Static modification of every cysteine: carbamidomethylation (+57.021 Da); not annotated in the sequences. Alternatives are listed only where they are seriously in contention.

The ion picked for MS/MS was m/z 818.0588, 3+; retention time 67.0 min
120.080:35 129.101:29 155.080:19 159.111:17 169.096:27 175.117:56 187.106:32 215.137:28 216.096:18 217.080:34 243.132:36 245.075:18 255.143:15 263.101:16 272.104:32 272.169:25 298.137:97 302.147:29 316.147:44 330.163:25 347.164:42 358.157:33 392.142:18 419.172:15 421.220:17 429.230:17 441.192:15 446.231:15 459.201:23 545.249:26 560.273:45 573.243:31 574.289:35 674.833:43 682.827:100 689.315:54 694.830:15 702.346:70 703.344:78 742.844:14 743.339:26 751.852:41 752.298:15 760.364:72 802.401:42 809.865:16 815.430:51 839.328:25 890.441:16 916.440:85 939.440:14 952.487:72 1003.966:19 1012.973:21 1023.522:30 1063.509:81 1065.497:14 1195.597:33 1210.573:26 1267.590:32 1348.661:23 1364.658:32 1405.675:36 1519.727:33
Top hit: VSELEDFINGPNNAHIQQVGDR (90%)
Modifications: none | Elemental formula: C104H162N32O37 | Error: -9.5 ppm | Matched intensity: 58% | Bond coverage: 15 of 21 | Protein: Clathrin heavy chain 2 (CLTCL1, P53675) | Species: Homo sapiens | Observed mass: 2451.155 Da
Peak identities:
175.12 → y1
347.16 → y3
446.23 → y4
574.29 → y5
702.35 → y6
815.43 → y7
952.49 → y8
1023.52 → y9
1348.66 → y12
674.83 → y12(2+)
1405.68 → y13
703.34 → y13(2+)
1519.73 → y14
760.36 → y14(2+)
890.44 → y16(2+)
187.11 → b2
316.15 → b3
429.23 → b4
1003.97 → b18(2+)
694.83 → y13-NH3(2+)
751.85 → y14-NH3(2+)
939.44 → y17-NH3(2+)
169.10 → b2-H2O
298.14 → b3-H2O
159.11 → a2
155.08 → internal GP
215.14 → internal EL-CO
217.08 → internal SE
243.13 → internal EL
245.08 → internal ED
263.10 → internal DF
330.16 → internal SEL
358.16 → internal LED
392.14 → internal EDF
459.20 → internal SELE
120.08 → immonium F

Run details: Sample origin: Homo sapiens. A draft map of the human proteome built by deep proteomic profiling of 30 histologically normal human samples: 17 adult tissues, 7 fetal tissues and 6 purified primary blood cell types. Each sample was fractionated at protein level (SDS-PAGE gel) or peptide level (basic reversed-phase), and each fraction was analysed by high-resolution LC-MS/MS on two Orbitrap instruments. The sample: clinical group: histologically normal; time: adult; material: ovary; extract: SDS-PAGE gel protein fractionation; method: gel fractionation, LTQ Orbitrap Elite; fraction: 06. Proteins were proteolysed with trypsin. The fragments were produced by HCD.